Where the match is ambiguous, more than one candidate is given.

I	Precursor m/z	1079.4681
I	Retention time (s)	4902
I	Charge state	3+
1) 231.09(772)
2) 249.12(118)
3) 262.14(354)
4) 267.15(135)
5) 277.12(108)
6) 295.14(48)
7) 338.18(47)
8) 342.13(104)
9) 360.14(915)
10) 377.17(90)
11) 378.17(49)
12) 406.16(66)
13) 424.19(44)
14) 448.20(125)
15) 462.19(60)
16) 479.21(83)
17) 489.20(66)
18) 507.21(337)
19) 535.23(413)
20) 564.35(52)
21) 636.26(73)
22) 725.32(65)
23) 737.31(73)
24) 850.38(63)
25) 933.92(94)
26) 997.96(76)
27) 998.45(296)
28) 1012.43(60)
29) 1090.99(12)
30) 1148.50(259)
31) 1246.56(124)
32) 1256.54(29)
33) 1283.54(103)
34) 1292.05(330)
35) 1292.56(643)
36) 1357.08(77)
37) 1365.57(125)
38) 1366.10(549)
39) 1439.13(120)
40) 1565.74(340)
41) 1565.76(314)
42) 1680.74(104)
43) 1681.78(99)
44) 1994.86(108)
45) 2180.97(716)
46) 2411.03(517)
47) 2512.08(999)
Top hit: TEEFFATDDGEGAWDYRPEGILW[Oxidation]SADDK
Estimated confidence: strong, 90%
Alternative assignments: none close
Calculated mass: 3235.3894 Da; Mass error: -2.1 ppm; Backbone bonds with an ion: 16 of 27; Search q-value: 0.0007; Protein match: Dipeptidyl-peptidase V (SMACR_04565, A0A8S9A5Q7); Residues: 350-377; Taxon: Sordaria macrospora
Annotation: [(249.12, "int(EF-CO)"), (262.14, "y2"), (267.15, "int(FF-CO)"), (277.12, "int(EF)"), (295.14, "int(FF)"), (342.13, "b3-H2O"), (360.14, "b3"), (377.17, "y3"), (406.16, "int(EEF)"), (448.20, "y4"), (479.21, "a4"), (489.20, "b4-H2O"), (507.21, "b4"), (535.23, "y5"), (636.26, "b5-H2O"), (725.32, "b6"), (737.31, "y6"), (850.38, "y7"), (933.92, "y15 2+"), (997.96, "y17 2+"), (1090.99, "y19 2+"), (1148.50, "y20 2+"), (1256.54, "y22 2+"), (1283.54, "y23-NH3 2+"), (1292.05, "y23 2+"), (1357.08, "y24-NH3 2+"), (1439.13, "y25 2+"), (1565.76, "y13"), (2180.97, "y19"), (2411.03, "y21"), (2512.08, "y22")]

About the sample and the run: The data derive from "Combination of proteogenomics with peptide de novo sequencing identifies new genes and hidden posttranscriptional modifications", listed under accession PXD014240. The material is from Sordaria macrospora. Experimental condition: strain: R19027 (wild type); genotype: wild type; genome: PRJNA391581; material: mycelium; time: 7 days; medium: BMM liquid medium; method: trypsin digestion, pH 8. The proteins underwent trypsin digestion.